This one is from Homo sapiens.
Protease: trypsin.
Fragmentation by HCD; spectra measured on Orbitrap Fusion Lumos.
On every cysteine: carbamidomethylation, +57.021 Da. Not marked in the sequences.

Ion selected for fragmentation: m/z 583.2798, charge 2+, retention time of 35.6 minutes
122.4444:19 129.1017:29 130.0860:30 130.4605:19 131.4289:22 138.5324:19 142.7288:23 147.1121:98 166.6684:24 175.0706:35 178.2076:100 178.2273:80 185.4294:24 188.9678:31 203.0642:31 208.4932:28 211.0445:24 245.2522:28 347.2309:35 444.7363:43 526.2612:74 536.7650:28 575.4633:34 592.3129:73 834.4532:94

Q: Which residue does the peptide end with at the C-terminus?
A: Residue: lysine (K).

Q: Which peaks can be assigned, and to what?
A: [(147.1121, "y1"), (834.4532, "y6"), (592.3129, "y5"), (347.2309, "y3"), (175.0706, "a2"), (203.0642, "b2"), (130.0860, "y1-NH3"), (129.1017, "y1-H2O")]

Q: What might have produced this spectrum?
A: DSEK[GG]NMSIK (near certain, 99%)